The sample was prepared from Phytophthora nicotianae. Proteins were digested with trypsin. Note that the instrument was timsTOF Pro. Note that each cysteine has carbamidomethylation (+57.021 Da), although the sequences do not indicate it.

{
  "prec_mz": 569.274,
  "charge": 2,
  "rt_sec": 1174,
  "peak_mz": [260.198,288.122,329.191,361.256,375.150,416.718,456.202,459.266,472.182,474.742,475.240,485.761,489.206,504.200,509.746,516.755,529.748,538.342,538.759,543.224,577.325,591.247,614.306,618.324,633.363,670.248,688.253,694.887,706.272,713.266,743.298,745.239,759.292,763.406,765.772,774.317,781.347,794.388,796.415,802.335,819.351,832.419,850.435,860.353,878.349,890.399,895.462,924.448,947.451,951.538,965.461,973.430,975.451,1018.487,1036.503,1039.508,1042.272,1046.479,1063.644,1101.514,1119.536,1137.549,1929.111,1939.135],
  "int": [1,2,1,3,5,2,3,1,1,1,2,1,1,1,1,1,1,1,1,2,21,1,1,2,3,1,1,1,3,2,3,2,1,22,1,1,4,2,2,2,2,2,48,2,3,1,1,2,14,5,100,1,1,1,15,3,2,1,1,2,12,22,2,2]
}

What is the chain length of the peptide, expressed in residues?
It contains 10 residues.

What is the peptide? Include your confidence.
1. TADSWTDTIK, 0.99

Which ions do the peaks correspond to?
260.198	y2 +IK
577.325	y5 +TDT
763.406	y6 +W
850.435	y7 +S
965.461	y8 +D
1036.503	y9 +A
288.122	b3 +TAD
375.150	b4 +S
878.349	b8
832.419	y7-H2O
416.718	y7-H2O++
947.451	y8-H2O
1018.487	y9-H2O
509.746	y9-H2O++
543.224	b5-H2O
759.292	b7-H2O
860.353	b8-H2O
973.430	b9-H2O
1137.549	precursor